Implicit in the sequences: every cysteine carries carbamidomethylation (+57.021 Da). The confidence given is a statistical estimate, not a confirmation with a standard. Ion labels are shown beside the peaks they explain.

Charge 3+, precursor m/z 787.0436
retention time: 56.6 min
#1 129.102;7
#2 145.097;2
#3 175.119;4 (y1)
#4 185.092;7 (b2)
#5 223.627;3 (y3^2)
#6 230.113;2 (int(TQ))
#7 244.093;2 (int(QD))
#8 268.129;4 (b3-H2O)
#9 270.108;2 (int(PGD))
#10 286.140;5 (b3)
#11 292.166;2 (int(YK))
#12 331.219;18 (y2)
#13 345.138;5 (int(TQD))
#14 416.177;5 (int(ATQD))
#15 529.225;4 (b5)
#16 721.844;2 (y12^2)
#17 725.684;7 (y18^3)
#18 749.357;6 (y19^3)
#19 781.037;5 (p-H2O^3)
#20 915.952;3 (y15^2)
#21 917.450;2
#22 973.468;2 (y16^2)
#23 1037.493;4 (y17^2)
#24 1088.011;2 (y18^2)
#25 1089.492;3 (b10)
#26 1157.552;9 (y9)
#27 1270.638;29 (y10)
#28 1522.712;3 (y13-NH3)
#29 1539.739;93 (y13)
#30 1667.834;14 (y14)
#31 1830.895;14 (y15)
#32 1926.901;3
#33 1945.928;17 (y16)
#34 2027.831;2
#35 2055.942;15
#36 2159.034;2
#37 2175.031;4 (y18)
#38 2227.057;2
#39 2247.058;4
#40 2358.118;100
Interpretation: [+42.0106]-AATQDYKPGDIPLEEQDDRR [confident, 99%]
Mods: acetylation on the N-terminus | Calculated mass: 2358.1088 Da | Explained intensity: 67% | From protein: Protein I'm not dead yet (Dmel\CG7309, Q7KTF1) | Neutral mass: 2358.109 Da

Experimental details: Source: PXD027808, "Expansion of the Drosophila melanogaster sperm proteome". Material from Drosophila melanogaster was analysed. Sperm in LDS buffer with reducing agent, 1D SDS-PAGE, in-gel trypsin digestion; nano C18 EASY-spray column, 120 min acetonitrile gradient; Q Exactive, data-dependent Top 20 MS/MS. Conditions of this sample: strain: w1118; material: sperm from seminal vesicles; time: 7 days old; medium: cornmeal medium. The peptides result from digestion with trypsin. The instrument was Q Exactive.